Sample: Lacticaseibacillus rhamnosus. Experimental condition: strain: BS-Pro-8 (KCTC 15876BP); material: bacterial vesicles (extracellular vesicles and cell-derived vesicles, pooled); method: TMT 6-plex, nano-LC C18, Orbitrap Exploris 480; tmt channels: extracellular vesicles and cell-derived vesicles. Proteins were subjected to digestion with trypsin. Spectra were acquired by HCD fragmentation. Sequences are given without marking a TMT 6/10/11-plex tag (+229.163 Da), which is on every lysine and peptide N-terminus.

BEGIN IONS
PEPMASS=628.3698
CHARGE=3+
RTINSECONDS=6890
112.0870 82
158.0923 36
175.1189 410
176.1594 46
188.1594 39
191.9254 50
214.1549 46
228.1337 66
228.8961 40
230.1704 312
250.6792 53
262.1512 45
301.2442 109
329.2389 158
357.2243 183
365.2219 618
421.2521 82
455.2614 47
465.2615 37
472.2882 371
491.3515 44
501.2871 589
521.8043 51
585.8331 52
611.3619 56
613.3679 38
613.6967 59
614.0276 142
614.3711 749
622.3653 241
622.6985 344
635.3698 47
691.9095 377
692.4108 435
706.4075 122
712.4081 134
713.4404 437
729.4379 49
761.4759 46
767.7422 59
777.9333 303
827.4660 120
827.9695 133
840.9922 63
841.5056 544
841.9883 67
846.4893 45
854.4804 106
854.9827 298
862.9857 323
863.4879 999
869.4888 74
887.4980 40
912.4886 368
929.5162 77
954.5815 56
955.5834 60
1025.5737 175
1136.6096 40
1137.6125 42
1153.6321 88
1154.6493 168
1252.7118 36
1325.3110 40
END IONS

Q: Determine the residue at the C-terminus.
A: That is arginine (R).

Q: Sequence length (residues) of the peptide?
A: Residue count: 15.

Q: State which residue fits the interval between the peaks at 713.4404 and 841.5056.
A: The residue mass of glutamine (Q) is 128.0586, which matches the gap of 128.0652.

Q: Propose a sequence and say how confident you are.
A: VGDIVQIAETRPLSR 99%

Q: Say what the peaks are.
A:
* 112.09 = imm R-NH3
* 158.09 = y1-NH3
* 175.12 = y1
* 228.13 = y4-NH3++
* 230.17 = cleaved tag
* 262.15 = y2
* 301.24 = a1
* 329.24 = b1
* 357.22 = y3-H2O
* 365.22 = y6++
* 455.26 = y4-NH3
* 465.26 = y8++
* 472.29 = y4
* 501.29 = b3
* 521.80 = y9++
* 585.83 = y10++
* 611.36 = y5-NH3
* 614.37 = b4
* 622.37 = prec-H2O+++
* 622.70 = prec-NH3+++
* 635.37 = y11++
* 691.91 = y12++
* 692.41 = y12++ 13C
* 706.41 = b11++
* 712.41 = y6-NH3
* 713.44 = b5
* 729.44 = y6
* 777.93 = y14++
* 841.51 = b6
* 912.49 = y8-NH3
* 929.52 = y8
* 954.58 = b7
* 955.58 = b7 13C
* 1025.57 = y9-NH3
* 1153.63 = y10-NH3
* 1252.71 = y11-NH3

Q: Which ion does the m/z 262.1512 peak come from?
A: The identity of the m/z 262.1512 peak is y2: the last 2 residues (SR), charge 1+.

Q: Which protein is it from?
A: Small ribosomal subunit protein uS17 (rpsQ, A0AAP7KKR2), residues 57 to 71.

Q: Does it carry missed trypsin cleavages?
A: There are none.

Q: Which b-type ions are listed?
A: b1, b3, b4, b5, b6, b7 and b11.